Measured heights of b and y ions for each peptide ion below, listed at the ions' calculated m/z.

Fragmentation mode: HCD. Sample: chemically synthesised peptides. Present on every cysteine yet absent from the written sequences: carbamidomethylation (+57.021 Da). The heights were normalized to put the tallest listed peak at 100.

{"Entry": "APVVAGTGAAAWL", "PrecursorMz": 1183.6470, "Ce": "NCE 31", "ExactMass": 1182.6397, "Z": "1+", "productMz": [169.097,268.166,318.181,367.234,389.218,438.271,460.255,495.293,588.314,596.340,653.362,689.362,724.399,746.383,795.436,817.420,866.473,916.489,1052.552], "rel_int": [15,56,17,100,4,57,2,27,1,20,41,3,66,5,62,4,36,2,8], "label": ["b2","b3","y2","b4","y3","b5","y4","b6","y6","b7","b8","y7","b9","y8","b10","y9","b11","y10","b12"]}

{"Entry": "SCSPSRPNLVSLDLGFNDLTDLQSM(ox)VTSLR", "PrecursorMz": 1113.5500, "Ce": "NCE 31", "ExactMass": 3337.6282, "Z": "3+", "productMz": [175.119,248.070,288.203,375.235,476.283,500.237,549.772,575.351,593.288,675.288,707.343,722.387,809.419,937.477,999.468,1020.999,1050.561,1098.536,1165.588,1185.568,1266.636,1298.652,1379.720,1413.679,1526.763], "rel_int": [79,34,17,34,83,23,19,32,23,38,26,32,77,60,51,21,43,94,55,32,87,40,26,100,42], "label": ["y1","b2","y2","y3","y4","b9++","b10++","y5","b11++","b6","b13++","y6","y7","y8","b9","y18++","y9","b10","y10","b11","y11","b12","y12","b13","b14"]}

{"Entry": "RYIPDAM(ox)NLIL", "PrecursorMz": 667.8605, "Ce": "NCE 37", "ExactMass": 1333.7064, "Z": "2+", "productMz": [132.102,245.186,320.172,358.690,432.208,433.256,545.771,645.336,716.373,863.408,977.451,1090.535], "rel_int": [10,26,7,15,10,69,15,41,61,50,100,24], "label": ["y1","y2","b2","b6++","b7++","b3","b9++","b5","b6","b7","b8","b9"]}

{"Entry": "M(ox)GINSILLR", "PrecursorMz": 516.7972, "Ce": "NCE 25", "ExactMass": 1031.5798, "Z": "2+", "productMz": [175.119,205.064,288.203,318.148,358.227,401.287,414.769,432.191,514.371,519.223,601.403,632.307,715.446,745.391,828.530,858.475,885.552], "rel_int": [13,23,13,59,1,26,2,9,16,3,29,2,100,2,14,1,14], "label": ["y1","b2","y2","b3","y6++","y3","y7++","b4","y4","b5","y5","b6","y6","b7","y7","b8","y8"]}

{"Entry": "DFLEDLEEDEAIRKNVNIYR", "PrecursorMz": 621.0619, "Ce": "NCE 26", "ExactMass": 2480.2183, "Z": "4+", "productMz": [175.119,263.103,376.187,505.229,531.812,540.622,583.636,621.330,623.873,659.673,688.394,702.687,740.382,745.907,810.429,874.950,989.005], "rel_int": [1,21,6,2,1,2,4,100,1,21,2,36,46,3,5,4,4], "label": ["y1","b2","b3","b4","y8++","y13+++","y14+++","y15+++","y10++","y16+++","y11++","y17+++","y18+++","y12++","y13++","y14++","y16++"]}

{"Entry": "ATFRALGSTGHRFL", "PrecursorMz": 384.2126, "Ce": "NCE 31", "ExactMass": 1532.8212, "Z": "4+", "productMz": [132.102,173.092,238.634,279.170,286.669,315.180,365.703,405.563,409.219,435.271,437.730,454.586,476.262,488.269,494.272,529.791,547.299,572.330,607.841,629.352,681.375,730.399,817.432,874.453], "rel_int": [7,17,4,5,51,32,27,4,12,32,21,53,24,35,4,4,5,52,8,100,9,28,6,14], "label": ["y1","b2","b4++","y2","y4++","y5++","y6++","y11+++","y7++","y3","y8++","y12+++","b4","y13+++","y9++","y10++","b5","y4","y11++","y5","y12++","y6","y7","y8"]}

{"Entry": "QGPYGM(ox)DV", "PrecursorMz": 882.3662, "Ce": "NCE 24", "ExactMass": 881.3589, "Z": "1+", "productMz": [380.149,437.170,446.203,650.260,697.286,754.308,765.287], "rel_int": [23,31,13,9,100,18,21], "label": ["y3","y4","b4","b6","y6","y7","b7"]}

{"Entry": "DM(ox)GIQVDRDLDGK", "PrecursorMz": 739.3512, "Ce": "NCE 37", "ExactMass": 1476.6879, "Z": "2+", "productMz": [147.113,204.134,263.070,319.161,320.091,432.245,433.175,459.238,523.267,547.272,561.234,579.809,608.320,660.302,681.838,703.373,818.400,917.469,931.430,1045.527,1158.611,1215.633,1274.568], "rel_int": [21,100,76,27,85,14,10,1,8,5,2,3,11,1,3,27,28,46,2,54,6,28,4], "label": ["y1","y2","b2","y3","b3","y4","b4","y8++","y9++","y5","b5","y10++","y11++","b6","y12++","y6","y7","y8","b8","y9","y10","y11","b11"]}

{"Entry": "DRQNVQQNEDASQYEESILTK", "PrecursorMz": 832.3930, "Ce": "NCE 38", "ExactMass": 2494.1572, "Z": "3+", "productMz": [147.113,248.160,272.135,307.156,361.245,474.329,514.237,561.361,613.305,690.403,741.364,819.446,869.422,982.509,983.465,1112.508,1227.535], "rel_int": [57,64,31,15,36,22,92,25,100,23,98,22,41,42,29,20,34], "label": ["y1","y2","b2","b5++","y3","y4","b4","y5","b5","y6","b6","y7","b7","y8","b8","b9","b10"]}

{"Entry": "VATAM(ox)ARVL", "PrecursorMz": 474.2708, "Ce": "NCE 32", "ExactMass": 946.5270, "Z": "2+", "productMz": [132.102,171.113,231.170,272.160,303.176,338.694,387.271,389.218,458.309,605.344,676.381,717.371,777.429,848.466], "rel_int": [19,63,5,11,8,14,6,12,51,72,64,6,100,44], "label": ["y1","b2","y2","b3","y5++","y6++","y3","y7++","y4","y5","y6","b7","y7","y8"]}

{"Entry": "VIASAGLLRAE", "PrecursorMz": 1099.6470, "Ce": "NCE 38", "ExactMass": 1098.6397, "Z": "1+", "productMz": [213.160,219.098,284.197,371.229,375.199,442.266,488.283,499.287,612.372,658.388,729.425,816.457,881.557,887.495,952.594], "rel_int": [100,17,76,29,32,27,16,77,38,19,12,10,74,12,15], "label": ["b2","y2","b3","b4","y3","b5","y4","b6","b7","y6","y7","y8","b9","y9","b10"]}